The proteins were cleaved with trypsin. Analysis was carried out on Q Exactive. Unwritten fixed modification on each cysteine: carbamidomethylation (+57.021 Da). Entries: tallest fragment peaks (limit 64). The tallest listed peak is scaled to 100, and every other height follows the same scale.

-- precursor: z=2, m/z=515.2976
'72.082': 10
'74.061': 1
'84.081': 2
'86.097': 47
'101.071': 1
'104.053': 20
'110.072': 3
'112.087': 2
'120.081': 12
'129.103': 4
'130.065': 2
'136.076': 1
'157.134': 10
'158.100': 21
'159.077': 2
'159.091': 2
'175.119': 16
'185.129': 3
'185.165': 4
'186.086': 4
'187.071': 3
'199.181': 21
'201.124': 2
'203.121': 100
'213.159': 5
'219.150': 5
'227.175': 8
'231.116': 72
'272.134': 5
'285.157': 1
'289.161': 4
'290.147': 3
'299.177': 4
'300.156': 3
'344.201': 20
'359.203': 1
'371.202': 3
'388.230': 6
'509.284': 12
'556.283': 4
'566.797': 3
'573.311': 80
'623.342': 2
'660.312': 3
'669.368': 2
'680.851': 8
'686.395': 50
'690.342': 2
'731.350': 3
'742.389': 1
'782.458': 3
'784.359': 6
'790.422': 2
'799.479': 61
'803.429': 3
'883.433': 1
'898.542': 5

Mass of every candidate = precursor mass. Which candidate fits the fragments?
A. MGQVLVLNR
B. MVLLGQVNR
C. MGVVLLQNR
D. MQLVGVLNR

MVLLGQVNR, choice B. Matches among the b and y ions: 3 for A, 9 for B, 3 for C and 3 for D.

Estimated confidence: high
Peak labels: 203.121 is a2, 573.311 is y5, 231.116 is b2, 799.479 is y7, 686.395 is y6, 86.097 is L/I immonium, 199.181 is internal LL-CO, 344.201 is b3, 104.053 is M immonium, 175.119 is y1, 72.082 is V immonium, 227.175 is internal LL, 388.230 is y3, 898.542 is y8, 272.134 is y2-NH3, 213.159 is internal VL, 289.161 is y2, 185.165 is internal VL-CO, 556.283 is y5-NH3, 186.086 is internal GQ, 371.202 is y3-NH3, 782.458 is y7-NH3, 112.087 is R-NH3 immonium, 669.368 is y6-NH3, 101.071 is Q immonium, 285.157 is internal GQV